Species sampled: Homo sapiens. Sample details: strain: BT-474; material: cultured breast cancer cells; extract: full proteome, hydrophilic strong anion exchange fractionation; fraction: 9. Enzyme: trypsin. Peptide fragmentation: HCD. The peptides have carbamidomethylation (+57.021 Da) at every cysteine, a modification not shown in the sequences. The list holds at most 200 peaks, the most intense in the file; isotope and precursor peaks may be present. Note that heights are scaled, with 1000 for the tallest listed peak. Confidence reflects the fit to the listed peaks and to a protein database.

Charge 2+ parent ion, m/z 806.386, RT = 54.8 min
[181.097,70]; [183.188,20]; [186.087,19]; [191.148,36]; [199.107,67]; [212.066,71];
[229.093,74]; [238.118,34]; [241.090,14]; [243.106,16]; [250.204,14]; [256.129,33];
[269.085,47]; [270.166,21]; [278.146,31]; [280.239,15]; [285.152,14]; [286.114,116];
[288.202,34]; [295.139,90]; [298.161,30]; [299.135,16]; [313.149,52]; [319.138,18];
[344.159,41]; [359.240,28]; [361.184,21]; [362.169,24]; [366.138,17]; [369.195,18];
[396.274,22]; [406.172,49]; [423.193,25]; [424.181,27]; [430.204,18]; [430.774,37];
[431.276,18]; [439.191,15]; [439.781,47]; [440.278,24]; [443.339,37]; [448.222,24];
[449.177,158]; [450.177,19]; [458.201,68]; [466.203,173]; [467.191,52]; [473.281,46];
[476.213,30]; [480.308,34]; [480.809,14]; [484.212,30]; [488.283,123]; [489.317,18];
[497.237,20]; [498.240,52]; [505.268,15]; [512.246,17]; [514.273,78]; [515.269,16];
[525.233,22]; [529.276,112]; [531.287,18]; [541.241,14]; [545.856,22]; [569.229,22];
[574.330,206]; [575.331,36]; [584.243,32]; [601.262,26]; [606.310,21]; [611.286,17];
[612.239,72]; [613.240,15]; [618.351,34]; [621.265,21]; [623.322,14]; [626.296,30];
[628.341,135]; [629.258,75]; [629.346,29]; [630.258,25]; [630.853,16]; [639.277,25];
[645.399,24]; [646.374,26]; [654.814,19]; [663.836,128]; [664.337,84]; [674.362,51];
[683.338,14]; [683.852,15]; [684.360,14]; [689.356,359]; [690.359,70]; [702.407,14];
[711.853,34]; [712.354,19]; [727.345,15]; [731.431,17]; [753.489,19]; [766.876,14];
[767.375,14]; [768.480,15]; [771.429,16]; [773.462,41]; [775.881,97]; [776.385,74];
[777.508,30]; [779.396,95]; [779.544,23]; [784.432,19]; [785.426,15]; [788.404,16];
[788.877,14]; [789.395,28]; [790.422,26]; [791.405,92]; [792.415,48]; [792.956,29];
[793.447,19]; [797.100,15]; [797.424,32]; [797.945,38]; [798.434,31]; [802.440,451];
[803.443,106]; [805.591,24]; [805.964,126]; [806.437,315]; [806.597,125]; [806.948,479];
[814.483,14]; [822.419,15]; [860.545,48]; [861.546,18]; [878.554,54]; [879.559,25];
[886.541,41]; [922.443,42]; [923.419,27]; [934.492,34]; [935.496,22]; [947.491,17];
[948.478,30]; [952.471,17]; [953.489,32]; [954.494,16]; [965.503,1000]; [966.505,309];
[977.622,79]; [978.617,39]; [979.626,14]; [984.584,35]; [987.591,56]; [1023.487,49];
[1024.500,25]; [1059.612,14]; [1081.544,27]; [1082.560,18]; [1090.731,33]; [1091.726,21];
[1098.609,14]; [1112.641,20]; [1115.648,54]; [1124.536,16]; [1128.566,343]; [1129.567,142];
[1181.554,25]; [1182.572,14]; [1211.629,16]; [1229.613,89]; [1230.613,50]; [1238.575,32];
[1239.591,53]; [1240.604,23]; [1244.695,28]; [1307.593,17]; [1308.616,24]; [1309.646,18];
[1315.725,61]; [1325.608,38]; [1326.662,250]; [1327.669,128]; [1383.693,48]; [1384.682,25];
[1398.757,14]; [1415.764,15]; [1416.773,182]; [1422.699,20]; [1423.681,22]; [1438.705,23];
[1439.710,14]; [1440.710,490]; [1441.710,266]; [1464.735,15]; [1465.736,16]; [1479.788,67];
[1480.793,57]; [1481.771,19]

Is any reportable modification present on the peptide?
Yes, modified as follows: carbamylation on the N-terminus.

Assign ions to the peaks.
y2 +LR at 288.202 | y3 +A at 359.240 | y4 +N at 473.281 | y5 +T at 574.330 | y6 +D at 689.356 | y7 +I at 802.440 | y8 +Y at 965.503 | y9 +Y at 1128.566 | y10 +T at 1229.613 | y11 +P at 1326.662 | y11^2+ at 663.836 | y12 +G at 1383.693 | y13 +G at 1440.710 | b2 +[Carbamyl]-QG at 229.093 | b3 +G at 286.114 | b5 +PT at 484.212 | b8 +YYI at 923.419 | y7-H2O at 784.432 | y8-H2O at 947.491 | y8-NH3 at 948.478 | y10-H2O^2+ at 606.310 | y11-NH3 at 1309.646 | y12-H2O^2+ at 683.338 | y13-H2O at 1422.699 | y13-NH3 at 1423.681 | y13-H2O^2+ at 711.853 | b2-NH3 at 212.066 | b3-NH3 at 269.085 | b4-NH3 at 366.138 | b5-H2O at 466.203 | b5-NH3 at 467.191 | int PT-H2O at 181.097 | int NA at 186.087 | int PT at 199.107 | int GPT-H2O at 238.118 | int GPT at 256.129 | int GGPT at 313.149 | int PTY-H2O at 344.159 | int PTY at 362.169 | int PTYY at 525.233 | y5 iso1 at 575.331 | y11^2+ iso1 at 664.337 | y6 iso1 at 690.359 | y13-H2O^2+ iso1 at 712.354 | y7 iso1 at 803.443 | y8 iso1 at 966.505 | y9 iso1 at 1129.567 | y10 iso1 at 1230.613 | y11 iso1 at 1327.669 | y13 iso1 at 1441.710

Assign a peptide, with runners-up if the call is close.
- [Carbamyl]-QGGPTYYIDTNALR - 0.99